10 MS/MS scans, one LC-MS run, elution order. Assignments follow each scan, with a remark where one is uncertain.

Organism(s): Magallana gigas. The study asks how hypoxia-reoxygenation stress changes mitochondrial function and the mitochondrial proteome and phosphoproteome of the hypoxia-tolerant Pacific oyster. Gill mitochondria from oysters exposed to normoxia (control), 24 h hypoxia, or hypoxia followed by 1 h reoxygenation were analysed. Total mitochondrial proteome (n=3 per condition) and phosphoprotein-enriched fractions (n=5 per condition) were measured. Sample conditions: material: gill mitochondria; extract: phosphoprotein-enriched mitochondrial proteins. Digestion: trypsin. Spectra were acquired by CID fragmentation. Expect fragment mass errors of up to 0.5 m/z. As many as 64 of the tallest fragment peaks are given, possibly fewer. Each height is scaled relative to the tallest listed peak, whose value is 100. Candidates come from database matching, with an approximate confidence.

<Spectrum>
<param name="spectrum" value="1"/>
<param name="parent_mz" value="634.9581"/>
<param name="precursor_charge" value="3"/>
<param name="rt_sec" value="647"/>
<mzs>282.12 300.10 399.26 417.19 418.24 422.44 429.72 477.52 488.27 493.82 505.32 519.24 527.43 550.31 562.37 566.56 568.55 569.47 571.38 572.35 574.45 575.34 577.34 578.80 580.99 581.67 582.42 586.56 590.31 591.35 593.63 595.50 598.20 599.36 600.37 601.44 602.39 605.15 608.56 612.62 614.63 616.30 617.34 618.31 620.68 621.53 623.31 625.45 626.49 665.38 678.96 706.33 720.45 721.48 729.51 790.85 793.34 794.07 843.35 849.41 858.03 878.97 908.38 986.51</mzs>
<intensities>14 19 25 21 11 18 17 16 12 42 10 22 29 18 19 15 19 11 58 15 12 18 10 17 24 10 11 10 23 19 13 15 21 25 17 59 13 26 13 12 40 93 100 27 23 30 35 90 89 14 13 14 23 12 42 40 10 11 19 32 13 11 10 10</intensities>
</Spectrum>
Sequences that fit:
1) TSEKTN(deam)GNVQHMNANEK | medium
2) TSEKTNGN(deam)VQHMNANEK | very low
Fragment assignments under the best match: 300.10 (b3-H2O+), 417.19 (b8++), 575.34 (y5+), 599.36 (b11++), 601.44 (y16+++), 621.53 (y11++), 678.96 (y12++), 706.33 (y6+), 729.51 (y13++), 793.34 (y14++), 843.35 (y7+), 858.03 (y15++), 878.97 (b16++)

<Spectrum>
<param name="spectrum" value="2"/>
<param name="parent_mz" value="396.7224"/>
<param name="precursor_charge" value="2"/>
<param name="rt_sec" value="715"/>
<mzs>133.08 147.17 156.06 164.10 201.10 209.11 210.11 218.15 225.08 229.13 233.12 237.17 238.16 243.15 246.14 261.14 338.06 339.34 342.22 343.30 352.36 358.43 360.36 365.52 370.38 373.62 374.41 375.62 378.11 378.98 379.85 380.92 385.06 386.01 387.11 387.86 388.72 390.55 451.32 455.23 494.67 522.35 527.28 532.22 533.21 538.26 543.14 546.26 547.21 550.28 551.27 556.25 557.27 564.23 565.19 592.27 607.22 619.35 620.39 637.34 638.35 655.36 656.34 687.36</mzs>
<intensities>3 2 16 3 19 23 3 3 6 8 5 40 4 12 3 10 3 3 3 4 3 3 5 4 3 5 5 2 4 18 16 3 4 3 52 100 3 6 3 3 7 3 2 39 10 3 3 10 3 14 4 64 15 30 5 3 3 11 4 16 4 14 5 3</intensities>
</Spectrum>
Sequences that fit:
1) HVTLVSH | high
Fragment assignments: 156.06 (y1+), 209.11 (a2+), 225.08 (y2-H2O+), 237.17 (b2+), 243.15 (y2+), 342.22 (y3+), 387.86 (p-H2O++), 451.32 (b4+), 455.23 (y4+), 522.35 (a5+), 532.22 (b5-H2O+), 533.21 (b5-H2O+ M+1), 538.26 (y5-H2O+), 550.28 (b5+), 551.27 (b5+ M+1), 556.25 (y5+), 557.27 (y5+ M+1), 619.35 (b6-H2O+), 620.39 (b6-H2O+ M+1), 637.34 (b6+), 638.35 (b6+ M+1), 655.36 (y6+), 656.34 (y6+ M+1)

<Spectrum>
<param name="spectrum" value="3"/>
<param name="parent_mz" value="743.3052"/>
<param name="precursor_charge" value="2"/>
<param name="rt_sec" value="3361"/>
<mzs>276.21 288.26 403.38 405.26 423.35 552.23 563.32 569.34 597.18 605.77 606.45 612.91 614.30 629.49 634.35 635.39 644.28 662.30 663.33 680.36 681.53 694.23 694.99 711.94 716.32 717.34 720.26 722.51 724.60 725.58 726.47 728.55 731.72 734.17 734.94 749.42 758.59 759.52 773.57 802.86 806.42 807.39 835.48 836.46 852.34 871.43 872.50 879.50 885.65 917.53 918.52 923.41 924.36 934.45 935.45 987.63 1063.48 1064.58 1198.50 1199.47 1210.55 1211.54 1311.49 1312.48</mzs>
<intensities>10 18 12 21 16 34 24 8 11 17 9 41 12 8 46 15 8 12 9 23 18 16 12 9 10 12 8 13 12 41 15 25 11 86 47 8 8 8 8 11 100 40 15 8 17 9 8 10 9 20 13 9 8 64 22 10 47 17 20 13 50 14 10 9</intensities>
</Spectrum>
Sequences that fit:
1) C(pam)TFEQGDAC(cam)DLR | medium
Fragment assignments: 276.21 (b2+), 288.26 (y2+), 403.38 (y3+), 405.26 (b3-H2O+), 423.35 (b3+), 552.23 (b4+), 563.32 (y4+), 605.77 (y10++), 634.35 (y5+), 635.39 (y5+ M+1), 662.30 (b5-H2O+), 680.36 (b5+), 720.26 (b6-NH3+), 734.17 (p-H2O++), 749.42 (y6+), 806.42 (y7+), 807.39 (y7+ M+1), 852.34 (b7+), 923.41 (b8+), 934.45 (y8+), 935.45 (y8+ M+1), 1063.48 (y9+), 1064.58 (y9+ M+1), 1198.50 (b10+), 1199.47 (b10+ M+1), 1210.55 (y10+), 1211.54 (y10+ M+1), 1311.49 (b11+ or y11+)

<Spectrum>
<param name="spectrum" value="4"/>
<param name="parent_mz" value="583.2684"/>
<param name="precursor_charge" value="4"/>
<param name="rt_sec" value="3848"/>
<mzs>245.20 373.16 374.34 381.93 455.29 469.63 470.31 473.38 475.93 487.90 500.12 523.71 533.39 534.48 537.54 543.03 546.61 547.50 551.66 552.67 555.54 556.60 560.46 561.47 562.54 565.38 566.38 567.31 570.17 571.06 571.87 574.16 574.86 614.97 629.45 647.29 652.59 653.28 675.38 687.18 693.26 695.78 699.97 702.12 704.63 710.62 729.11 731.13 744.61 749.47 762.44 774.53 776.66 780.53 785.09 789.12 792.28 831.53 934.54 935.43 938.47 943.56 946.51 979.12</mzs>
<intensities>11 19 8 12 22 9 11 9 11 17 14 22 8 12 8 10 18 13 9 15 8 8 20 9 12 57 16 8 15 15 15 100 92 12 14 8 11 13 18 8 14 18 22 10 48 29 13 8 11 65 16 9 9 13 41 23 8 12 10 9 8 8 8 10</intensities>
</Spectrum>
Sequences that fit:
1) SNN(deam)GDKWEEHSIVASDDAVQK | low
2) SN(deam)NGDKWEEHSIVASDDAVQK | very low
Fragment assignments under the best match: 381.93 (y7++), 523.71 (y10++ or b14+++), 560.46 (y5+), 561.47 (y5+ M+1), 653.28 (y17+++ or b18+++), 675.38 (y6+), 699.97 (b12++ or y13++), 749.47 (b13++), 762.44 (y7+), 785.09 (b14++), 943.56 (b17++), 979.12 (b18++ or y17++)

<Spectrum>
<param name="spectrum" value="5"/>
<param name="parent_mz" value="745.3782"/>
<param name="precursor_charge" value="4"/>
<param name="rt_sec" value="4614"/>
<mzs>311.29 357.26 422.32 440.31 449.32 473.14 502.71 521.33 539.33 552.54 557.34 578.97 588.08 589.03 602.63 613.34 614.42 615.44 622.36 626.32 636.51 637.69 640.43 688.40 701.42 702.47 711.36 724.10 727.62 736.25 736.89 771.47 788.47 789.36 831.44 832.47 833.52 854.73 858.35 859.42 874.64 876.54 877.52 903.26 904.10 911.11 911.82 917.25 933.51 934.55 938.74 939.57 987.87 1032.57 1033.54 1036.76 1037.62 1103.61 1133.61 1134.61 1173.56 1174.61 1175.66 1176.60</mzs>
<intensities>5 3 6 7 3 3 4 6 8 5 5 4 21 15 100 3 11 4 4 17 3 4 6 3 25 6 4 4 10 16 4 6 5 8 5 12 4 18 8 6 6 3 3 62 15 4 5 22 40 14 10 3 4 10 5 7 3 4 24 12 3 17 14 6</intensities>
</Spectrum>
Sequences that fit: unassigned

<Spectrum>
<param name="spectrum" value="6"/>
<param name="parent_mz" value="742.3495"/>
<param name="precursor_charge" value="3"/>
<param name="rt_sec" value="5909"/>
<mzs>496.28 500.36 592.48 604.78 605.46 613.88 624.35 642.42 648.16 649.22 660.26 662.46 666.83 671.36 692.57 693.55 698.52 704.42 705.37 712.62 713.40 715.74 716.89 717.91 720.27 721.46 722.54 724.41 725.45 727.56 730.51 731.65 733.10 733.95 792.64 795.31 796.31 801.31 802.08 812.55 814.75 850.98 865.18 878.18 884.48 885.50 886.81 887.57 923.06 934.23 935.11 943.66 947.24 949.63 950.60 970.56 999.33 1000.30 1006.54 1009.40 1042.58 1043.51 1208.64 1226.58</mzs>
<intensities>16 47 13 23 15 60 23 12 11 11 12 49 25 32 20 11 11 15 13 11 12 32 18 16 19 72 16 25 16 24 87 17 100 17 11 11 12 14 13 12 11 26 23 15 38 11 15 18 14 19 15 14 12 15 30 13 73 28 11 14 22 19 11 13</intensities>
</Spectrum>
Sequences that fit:
1) (cam)-GPQLYHMDPSGTFIQYDAK | low
Fragment assignments: 496.28 (y4+), 500.36 (b8++), 592.48 (b10++), 613.88 (y11++), 624.35 (y5+), 662.46 (b12-H2O++ or y12-H2O++), 671.36 (y12++ or b12++), 884.48 (y7+ or b7+), 943.66 (y16++), 947.24 (b16++), 999.33 (b8+), 1000.30 (b8+ M+1), 1042.58 (y9+), 1226.58 (y11+)

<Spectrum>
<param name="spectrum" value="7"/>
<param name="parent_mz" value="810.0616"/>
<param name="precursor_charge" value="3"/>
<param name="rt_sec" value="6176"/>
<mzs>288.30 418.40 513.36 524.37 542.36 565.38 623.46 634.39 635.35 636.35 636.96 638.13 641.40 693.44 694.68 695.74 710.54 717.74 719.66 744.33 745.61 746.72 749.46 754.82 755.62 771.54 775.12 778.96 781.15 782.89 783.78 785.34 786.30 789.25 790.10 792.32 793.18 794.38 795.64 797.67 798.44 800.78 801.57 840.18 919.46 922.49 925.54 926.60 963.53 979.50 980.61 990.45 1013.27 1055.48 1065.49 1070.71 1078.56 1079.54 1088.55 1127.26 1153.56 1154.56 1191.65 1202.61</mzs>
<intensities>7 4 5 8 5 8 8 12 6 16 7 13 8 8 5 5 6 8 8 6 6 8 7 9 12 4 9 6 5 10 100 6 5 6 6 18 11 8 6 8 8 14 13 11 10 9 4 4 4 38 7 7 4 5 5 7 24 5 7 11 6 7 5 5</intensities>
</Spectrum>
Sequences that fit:
1) NLHVIGDPTNNVYALGDC(cam)ADIR at M+1 | low
2) N(deam)LHVIGDPTNNVYALGDC(cam)ADIR | very low
3) NLHVIGDPTN(deam)NVYALGDC(cam)ADIR | very low
4) NLHVIGDPTNN(deam)VYALGDC(cam)ADIR | very low
Fragment assignments under the best match: 288.30 (y2+), 634.39 (y5+ or b6+), 638.13 (b12++), 719.66 (b13++), 754.82 (b14++), 840.18 (b16++ or y15++), 919.46 (y8+), 990.45 (y9+), 1013.27 (b19++), 1070.71 (b20++), 1127.26 (b21++), 1153.56 (y10+)

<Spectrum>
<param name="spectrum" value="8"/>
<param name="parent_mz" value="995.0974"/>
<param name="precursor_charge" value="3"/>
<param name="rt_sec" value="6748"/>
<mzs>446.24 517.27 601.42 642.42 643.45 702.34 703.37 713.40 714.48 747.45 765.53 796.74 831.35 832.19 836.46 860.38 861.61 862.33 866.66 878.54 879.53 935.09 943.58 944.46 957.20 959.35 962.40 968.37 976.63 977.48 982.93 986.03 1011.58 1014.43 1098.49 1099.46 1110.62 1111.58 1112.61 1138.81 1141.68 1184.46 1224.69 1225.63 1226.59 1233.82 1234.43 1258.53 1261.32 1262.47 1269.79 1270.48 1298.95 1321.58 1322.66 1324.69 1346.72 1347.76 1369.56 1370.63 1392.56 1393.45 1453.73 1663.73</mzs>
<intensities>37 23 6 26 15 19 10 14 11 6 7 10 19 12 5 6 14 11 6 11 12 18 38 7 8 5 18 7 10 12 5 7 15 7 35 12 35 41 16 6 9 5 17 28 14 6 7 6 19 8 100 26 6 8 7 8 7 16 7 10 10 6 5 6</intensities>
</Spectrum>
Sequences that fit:
1) AGIQGDDVNEVYMGNVC(cam)QAMEGQAPC(cam)R(me) | low
Fragment assignments: 446.24 (y3+), 517.27 (y4+), 702.34 (y6+), 703.37 (y6+ M+1), 796.74 (y14++), 831.35 (y7+), 832.19 (y7+ M+1), 862.33 (y15++), 943.58 (y16++), 962.40 (y8+), 1011.58 (b19++), 1098.49 (b11+), 1099.46 (b11+ M+1), 1141.68 (b21++), 1269.79 (b24++), 1270.48 (y22-NH3++ or y22-H2O++), 1321.58 (y11+), 1322.66 (y11+ M+1), 1392.56 (b13+), 1393.45 (b13+ M+1)

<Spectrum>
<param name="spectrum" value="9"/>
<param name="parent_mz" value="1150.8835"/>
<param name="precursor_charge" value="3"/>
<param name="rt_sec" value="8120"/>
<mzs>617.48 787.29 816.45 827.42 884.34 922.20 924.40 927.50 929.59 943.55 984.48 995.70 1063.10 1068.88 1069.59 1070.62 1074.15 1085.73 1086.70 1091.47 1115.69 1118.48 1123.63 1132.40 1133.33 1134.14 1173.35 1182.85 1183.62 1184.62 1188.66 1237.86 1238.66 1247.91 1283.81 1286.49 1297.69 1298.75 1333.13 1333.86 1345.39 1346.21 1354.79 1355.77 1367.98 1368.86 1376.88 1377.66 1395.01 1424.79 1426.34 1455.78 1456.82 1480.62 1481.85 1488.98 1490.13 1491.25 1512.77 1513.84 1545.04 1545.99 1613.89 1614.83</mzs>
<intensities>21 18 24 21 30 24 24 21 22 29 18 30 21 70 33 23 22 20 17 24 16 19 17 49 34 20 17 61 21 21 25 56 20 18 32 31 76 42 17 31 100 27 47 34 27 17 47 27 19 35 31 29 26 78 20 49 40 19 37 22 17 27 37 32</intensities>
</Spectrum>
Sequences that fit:
1) IVQEEVSATEPHPFPPC(cam)AYLNWGPGTSFYR at M+1 | fairly high
Fragment assignments: 827.42 (y7+), 884.34 (y8+), 943.55 (y16++), 995.70 (b18++), 1182.85 (y20++), 1283.81 (b22++), 1297.69 (y11+ or y22++), 1333.13 (y23++), 1376.88 (y24++), 1426.34 (y25++)

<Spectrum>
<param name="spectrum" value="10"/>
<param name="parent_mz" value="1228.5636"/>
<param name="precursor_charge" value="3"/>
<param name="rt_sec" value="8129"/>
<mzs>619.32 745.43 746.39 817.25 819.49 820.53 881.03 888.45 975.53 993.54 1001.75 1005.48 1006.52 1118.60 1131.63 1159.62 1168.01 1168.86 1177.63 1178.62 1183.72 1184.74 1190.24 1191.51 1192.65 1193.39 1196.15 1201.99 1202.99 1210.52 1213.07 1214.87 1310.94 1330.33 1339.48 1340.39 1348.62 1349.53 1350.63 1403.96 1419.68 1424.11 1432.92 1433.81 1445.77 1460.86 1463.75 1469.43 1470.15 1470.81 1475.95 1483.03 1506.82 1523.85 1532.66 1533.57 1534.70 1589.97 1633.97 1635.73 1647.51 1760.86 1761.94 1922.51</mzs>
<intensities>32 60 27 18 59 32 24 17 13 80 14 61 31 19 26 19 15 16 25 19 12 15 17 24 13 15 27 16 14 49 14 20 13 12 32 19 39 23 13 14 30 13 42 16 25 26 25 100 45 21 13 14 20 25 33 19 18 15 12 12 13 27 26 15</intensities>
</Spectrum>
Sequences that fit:
1) KPYN(deam)LEPPGFDSSSISSDPESVDDIWSINDDQK at M+1 | medium
2) KPYNLEPPGFDSSSISSDPESVDDIWSINDDQK at M+2 | very low
Fragment assignments under the best match: 619.32 (y5+), 819.49 (y7+), 820.53 (y7+ M+1), 881.03 (y15++), 1005.48 (y8+), 1006.52 (y8+ M+1), 1118.60 (y9+), 1168.01 (b22++), 1339.48 (b25++), 1348.62 (y11+), 1349.53 (y11+ M+1), 1432.92 (b26++), 1469.43 (y27++), 1523.85 (b28-H2O++), 1532.66 (b28++), 1534.70 (y13+), 1589.97 (b29++), 1647.51 (b30++), 1760.86 (y15+), 1761.94 (y15+ M+1)